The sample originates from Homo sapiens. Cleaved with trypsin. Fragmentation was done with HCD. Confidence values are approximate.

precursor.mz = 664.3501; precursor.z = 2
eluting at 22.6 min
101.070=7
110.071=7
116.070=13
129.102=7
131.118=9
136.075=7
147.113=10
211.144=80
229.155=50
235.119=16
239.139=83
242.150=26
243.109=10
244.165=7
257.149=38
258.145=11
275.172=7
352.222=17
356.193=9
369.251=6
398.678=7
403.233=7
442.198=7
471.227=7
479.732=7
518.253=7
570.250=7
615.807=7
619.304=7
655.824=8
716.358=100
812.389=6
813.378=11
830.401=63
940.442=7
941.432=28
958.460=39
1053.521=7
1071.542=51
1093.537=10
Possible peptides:
  (ac)-TIIQNPTDQQK [confident]
PTMs: acetylation on the N-terminus
Theoretical neutral mass: 1326.6779 Da
Protein's organism: Homo sapiens
Stretches of unproven order: T1-I2
Identified fragments:
147.11 → y1 +K
275.17 → y2 +Q
403.23 → y3 +Q
518.25 → y4 +D
619.30 → y5 +T
716.36 → y6 +P
830.40 → y7 +N
958.46 → y8 +Q
479.73 → y8(2+)
1071.54 → y9 +I
257.15 → b2 +(ac)-TI
1053.52 → b9
129.10 → y1-H2O
258.15 → y2-NH3
812.39 → y7-H2O
813.38 → y7-NH3
940.44 → y8-H2O
941.43 → y8-NH3
239.14 → b2-H2O
352.22 → b3-H2O
116.07 → a1
229.16 → a2
242.15 → internal-IQ
243.11 → internal-QN
356.19 → internal-IQN
570.25 → internal-PTDQQ
101.07 → immonium Q